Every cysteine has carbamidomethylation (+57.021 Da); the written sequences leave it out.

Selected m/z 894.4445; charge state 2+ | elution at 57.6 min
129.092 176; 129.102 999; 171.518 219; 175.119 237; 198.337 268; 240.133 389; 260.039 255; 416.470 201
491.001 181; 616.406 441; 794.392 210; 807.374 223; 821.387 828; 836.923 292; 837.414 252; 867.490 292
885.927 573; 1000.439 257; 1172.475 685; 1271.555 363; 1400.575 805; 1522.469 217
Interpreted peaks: [(616.406, "y5+"), (836.923, "y15++"), (1000.439, "b9+"), (1172.475, "b11+ +GD"), (1271.555, "b12+ +V"), (1400.575, "b13+ +E"), (821.387, "b15++ +KI"), (129.102, "y1-H2O+"), (885.927, "p-NH3++")]
Top hit: DANAERDVEGDVEKIK
Confidence: probable
Lower-ranked matches: none
Chemical formula: C73H122N22O30 | Theoretical neutral mass: 1786.8697 Da | Error: +2.6 ppm | Backbone bonds with an ion: 6 of 15 | From protein: Electron transfer flavoprotein subunit beta (BATR1942_12025, A0ABM5LZL8) | Protein positions: 152-167 | Precursor neutral mass: 1786.874 Da | Residues the ladder does not order: A2-E9, G10-D11, K14-I15

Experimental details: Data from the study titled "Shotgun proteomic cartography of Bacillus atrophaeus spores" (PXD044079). This sample is of Bacillus atrophaeus ATCC 9372 origin. Experimental condition: strain: ATCC 9372; material: spores; extract: SDS-PAGE single band, trypsin digest. Proteins were subjected to digestion with trypsin. The mass spectrometer was Q Exactive HF.